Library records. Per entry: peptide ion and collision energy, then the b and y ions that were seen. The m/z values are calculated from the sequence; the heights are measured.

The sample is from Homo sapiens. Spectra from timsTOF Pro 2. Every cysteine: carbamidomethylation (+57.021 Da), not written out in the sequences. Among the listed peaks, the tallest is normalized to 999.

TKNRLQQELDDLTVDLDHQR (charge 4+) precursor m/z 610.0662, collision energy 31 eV
392.19,"726" [y6^2+] | 440.24,"400" [y3] |
500.29,"999" [b4] | 555.26,"200" [y4] |
613.83,"963" [b10^2+] | 668.35,"454" [y5] |
671.34,"472" [b11^2+] | 727.88,"200" [b12^2+] |
741.44,"599" [b6] | 783.37,"545" [y6] |
882.44,"872" [y7]

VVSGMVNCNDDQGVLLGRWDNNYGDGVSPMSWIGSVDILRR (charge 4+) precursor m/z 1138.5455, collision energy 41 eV
286.18,"796" [b3] | 343.20,"948" [b4] |
458.27,"999" [y8^2+] | 474.24,"356" [b5] |
573.31,"440" [b6] | 687.35,"169" [b7] |
1332.60,"169" [b24^2+] | 1475.63,"254" [b14]

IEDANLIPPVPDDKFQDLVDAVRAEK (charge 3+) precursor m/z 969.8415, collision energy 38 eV
358.16,"100" [b3] | 429.20,"88" [b4] |
543.24,"92" [b5] | 602.36,"44" [y5] |
656.32,"831" [b6] | 673.40,"140" [y6] |
695.87,"177" [y12^2+] | 769.41,"160" [b7] |
923.47,"136" [y16^2+] | 973.00,"80" [y17^2+] |
1021.53,"124" [y18^2+] | 1070.06,"999" [y19^2+] |
1115.61,"189" [y10] | 1126.60,"40" [y20^2+] |
1183.14,"193" [y21^2+] | 1240.16,"100" [y22^2+] |
1243.66,"44" [y11] | 1518.83,"40" [y13]

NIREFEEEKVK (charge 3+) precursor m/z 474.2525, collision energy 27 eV
374.28,"148" [y3] | 381.21,"136" [y6^2+] |
503.32,"123" [y4] | 513.28,"296" [b4] |
519.26,"345" [y8^2+] | 597.31,"900" [y9^2+] |
632.36,"999" [y5] | 637.82,"308" [b10^2+] |
653.85,"617" [y10^2+] | 660.35,"271" [b5] |
761.40,"247" [y6] | 789.39,"148" [b6] |
908.47,"296" [y7] | 918.43,"259" [b7] |
1047.47,"123" [b8]

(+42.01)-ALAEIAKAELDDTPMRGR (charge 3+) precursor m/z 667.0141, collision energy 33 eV
298.18,"372" [b3] | 308.67,"62" [y5^2+] |
359.19,"999" [y6^2+] | 416.71,"292" [y7^2+] |
474.22,"490" [y8^2+] | 519.28,"285" [y4] |
530.76,"502" [y9^2+] | 595.29,"776" [y10^2+] |
616.33,"434" [y5] | 630.80,"316" [y11^2+] |
694.85,"130" [y12^2+] | 717.38,"223" [y6] |
730.37,"832" [y13^2+] | 786.91,"267" [y14^2+] |
832.41,"62" [y7] | 851.43,"372" [y15^2+] |
886.95,"316" [y16^2+] | 943.49,"136" [y17^2+]